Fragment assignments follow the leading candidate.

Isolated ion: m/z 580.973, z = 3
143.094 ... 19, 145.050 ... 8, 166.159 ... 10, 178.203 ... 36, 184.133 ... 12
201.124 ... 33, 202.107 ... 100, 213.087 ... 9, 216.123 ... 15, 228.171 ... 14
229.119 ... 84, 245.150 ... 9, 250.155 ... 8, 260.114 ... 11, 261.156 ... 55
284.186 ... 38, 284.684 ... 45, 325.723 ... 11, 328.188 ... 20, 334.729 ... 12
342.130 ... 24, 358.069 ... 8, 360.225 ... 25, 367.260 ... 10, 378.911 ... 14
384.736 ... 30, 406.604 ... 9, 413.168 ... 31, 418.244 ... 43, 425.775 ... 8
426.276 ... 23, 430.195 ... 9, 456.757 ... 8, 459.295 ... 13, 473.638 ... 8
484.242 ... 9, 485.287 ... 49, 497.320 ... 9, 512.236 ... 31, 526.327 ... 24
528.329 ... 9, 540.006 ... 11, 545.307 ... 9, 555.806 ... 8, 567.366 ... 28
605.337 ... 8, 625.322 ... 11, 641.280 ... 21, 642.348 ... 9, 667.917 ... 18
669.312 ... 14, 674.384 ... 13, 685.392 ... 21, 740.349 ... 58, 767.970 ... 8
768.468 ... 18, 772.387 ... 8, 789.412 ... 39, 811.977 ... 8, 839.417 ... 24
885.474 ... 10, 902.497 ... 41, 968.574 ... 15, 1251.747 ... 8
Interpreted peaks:
261.156  y2
360.225  y3
459.295  y4
674.384  y6
789.412  y7
902.497  y8
229.119  b2
328.188  b3
669.312  b6
740.349  b7
839.417  b8
772.387  y7-NH3
885.474  y8-NH3
201.124  a2
342.130  internal PDE
413.168  internal PDEA
430.195  internal DNTV
512.236  internal PDEAV
625.322  internal PDEAVL
Match: VEVPDEAVLDNTVVKN
Confidence in the match: confident
Alternatives: none found
Modified residues: none
Theoretical neutral mass: 1739.8941 Da
Neutral mass: 1739.897 Da
Residues the ladder does not order: V1-E2, P4-E6, N11-T12, K15-N16

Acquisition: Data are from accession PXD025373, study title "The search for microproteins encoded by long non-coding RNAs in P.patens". The sample material stems from Physcomitrium patens. Experimental condition: material: gametophore; extract: endogenous peptides. Protease: none. These are HCD spectra acquired on Q Exactive HF.